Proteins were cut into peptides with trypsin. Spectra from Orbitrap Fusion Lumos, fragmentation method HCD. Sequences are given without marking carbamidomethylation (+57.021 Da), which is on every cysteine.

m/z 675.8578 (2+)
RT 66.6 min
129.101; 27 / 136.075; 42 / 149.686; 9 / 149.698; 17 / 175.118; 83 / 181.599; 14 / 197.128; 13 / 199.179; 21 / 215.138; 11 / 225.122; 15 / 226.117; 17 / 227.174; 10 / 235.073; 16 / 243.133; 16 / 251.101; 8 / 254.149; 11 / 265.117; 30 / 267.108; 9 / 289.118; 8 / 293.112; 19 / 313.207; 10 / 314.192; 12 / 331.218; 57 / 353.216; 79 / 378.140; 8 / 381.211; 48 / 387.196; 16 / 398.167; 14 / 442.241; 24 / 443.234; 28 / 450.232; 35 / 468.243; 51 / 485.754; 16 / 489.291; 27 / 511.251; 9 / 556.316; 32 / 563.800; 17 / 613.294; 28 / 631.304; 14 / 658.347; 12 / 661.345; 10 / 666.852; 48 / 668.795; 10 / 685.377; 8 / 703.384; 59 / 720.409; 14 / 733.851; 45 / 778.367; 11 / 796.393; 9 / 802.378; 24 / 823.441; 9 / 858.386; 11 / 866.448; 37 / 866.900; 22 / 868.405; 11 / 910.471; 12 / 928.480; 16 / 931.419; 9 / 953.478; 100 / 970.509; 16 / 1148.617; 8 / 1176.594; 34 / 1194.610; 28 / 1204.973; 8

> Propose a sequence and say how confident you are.
1. (-17.03)-QLGVSYFLERR	99%

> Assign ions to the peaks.
Imm-Y (136.075) | y1 (175.118) | a2 (197.128) | int. LE-CO (215.138) | b2 (225.122) | int. LE (243.133) | int. SY (251.101) | a3 (254.149) | b3-NH3 (265.117) | y2-H2O (313.207) | y2-NH3 (314.192) | y2 (331.218) | a4 (353.216) | b4 (381.211) | int. SYF (398.167) | y6++ (442.241) | y3-NH3 (443.234) | b5-H2O (450.232) | b5 (468.243) | y7++ (485.754) | int. SYFL (511.251) | y4-NH3 (556.316) | y9++ (563.800) | b6-H2O (613.294) | b6 (631.304) | parent-H2O++ (666.852) | y5-NH3 (703.384) | y5 (720.409) | b7 (778.367) | y6-NH3 (866.448) | y7-NH3 (953.478) | y7 (970.509) | b10 (1176.594)

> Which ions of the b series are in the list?
b2, b4, b5, b6, b7 and b10.

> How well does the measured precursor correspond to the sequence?
Compared with the calculated m/z (675.8619), the error amounts to -6.0 ppm.

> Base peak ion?
At m/z 953.478: y7-NH3, corresponding to the last 7 residues (SYFLERR), charge 1+ after loss of ammonia.